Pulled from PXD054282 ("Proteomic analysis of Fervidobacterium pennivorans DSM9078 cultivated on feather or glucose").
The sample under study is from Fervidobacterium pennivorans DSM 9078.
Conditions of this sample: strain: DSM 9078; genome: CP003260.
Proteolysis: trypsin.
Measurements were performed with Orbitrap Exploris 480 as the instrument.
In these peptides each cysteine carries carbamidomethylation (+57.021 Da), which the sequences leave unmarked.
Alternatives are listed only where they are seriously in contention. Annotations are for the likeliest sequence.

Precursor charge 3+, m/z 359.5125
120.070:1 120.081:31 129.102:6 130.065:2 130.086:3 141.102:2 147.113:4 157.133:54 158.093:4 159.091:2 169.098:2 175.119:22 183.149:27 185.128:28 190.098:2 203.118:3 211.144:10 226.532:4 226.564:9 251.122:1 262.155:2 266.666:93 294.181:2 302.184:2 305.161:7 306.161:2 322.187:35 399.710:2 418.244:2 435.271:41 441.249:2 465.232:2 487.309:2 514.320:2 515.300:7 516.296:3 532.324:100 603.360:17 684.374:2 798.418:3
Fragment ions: 120.081 = F immonium, 129.102 = y1-H2O, 147.113 = y1, 798.418 = y6, 130.086 = y1-NH3, 684.374 = y5, 399.710 = y6 2+, 465.232 = y7 2+, 441.249 = y3, 294.181 = y2, 251.122 = a2
Possible identities: {"FMNDKFFK": "high"}
Mods: none | Formula: C52H73N11O12S | Theoretical neutral mass: 1075.5161 Da | Explained intensity: 11% | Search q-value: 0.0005 | From protein: Carbohydrate ABC transporter substrate-binding protein, CUT1 family (Ferpe_1778, H9UE88) | Location: 353-360 | Species: Fervidobacterium pennivorans